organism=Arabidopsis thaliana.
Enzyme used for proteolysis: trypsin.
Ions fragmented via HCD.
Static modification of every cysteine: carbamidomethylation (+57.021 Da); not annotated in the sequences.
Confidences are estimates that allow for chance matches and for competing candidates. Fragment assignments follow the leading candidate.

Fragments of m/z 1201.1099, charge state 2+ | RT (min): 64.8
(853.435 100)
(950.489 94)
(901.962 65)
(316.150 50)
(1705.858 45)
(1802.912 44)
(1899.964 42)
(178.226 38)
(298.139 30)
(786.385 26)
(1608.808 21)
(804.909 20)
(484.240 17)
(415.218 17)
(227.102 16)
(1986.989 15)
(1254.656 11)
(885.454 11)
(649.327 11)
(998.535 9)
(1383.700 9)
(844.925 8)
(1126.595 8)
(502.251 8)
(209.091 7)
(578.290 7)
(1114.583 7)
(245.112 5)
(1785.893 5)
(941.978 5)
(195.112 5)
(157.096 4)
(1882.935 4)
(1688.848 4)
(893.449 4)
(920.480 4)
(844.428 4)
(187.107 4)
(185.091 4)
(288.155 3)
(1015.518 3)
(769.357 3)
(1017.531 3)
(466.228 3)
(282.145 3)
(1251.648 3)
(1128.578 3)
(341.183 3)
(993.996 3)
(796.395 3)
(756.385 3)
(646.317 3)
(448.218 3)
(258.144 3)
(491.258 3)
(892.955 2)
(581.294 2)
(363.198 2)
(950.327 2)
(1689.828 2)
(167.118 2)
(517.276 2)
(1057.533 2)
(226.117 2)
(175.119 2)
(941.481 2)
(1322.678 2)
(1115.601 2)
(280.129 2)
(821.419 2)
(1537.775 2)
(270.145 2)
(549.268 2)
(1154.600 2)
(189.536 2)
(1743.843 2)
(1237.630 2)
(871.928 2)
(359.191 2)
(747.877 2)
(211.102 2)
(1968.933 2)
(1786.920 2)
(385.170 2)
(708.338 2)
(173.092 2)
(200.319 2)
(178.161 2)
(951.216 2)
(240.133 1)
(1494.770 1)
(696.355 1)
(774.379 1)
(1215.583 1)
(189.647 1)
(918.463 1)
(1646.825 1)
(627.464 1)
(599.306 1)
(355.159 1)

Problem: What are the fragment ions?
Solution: y1 at 175.119, y3 at 363.198, y4 at 491.258, y5 at 578.290, y6 at 649.327, y7 at 786.385, y8 at 885.454, y9 at 998.535, y10 at 1126.595, y11 at 1254.656, y12 at 1383.700, y13 2+ at 756.385, y14 at 1608.808, y14 2+ at 804.909, y15 at 1705.858, y15 2+ at 853.435, y16 at 1802.912, y16 2+ at 901.962, y17 at 1899.964, y17 2+ at 950.489, y18 at 1986.989, y18 2+ at 993.996, b2 at 245.112, b3 at 316.150, b4 at 415.218, b5 at 502.251, b6 at 599.306, b7 at 696.355, y7-NH3 at 769.357, y11-NH3 at 1237.630, y14-NH3 2+ at 796.395, y15-NH3 at 1688.848, y15-H2O 2+ at 844.428, y15-NH3 2+ at 844.925, y16-NH3 at 1785.893, y16-H2O 2+ at 892.955, y16-NH3 2+ at 893.449, y17-NH3 at 1882.935, y17-H2O 2+ at 941.481, y17-NH3 2+ at 941.978, b2-H2O at 227.102, b3-H2O at 298.139, b5-H2O at 484.240, b6-H2O at 581.294, a3 at 288.155, SP-CO internal at 157.096, PP-CO internal at 167.118, TA internal at 173.092, SP internal at 185.091, VS internal at 187.107, PP internal at 195.112, PQ internal at 226.117, AVS-H2O internal at 240.133, AVS internal at 258.144, SPP internal at 282.145, PQE internal at 355.159, TAVS internal at 359.191, PPPPQ internal at 517.276, PPPQE internal at 549.268, PPPPQE internal at 646.317

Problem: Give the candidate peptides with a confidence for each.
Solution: (ac)-TTAVSPPPPQEQQLVHASQTSR
Match probability: 0.99
Runners-up: none

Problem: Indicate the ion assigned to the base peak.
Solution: mz=853.435; ion=y15 2+; description=the last 15 residues (PPQEQQLVHASQTSR), charge 2+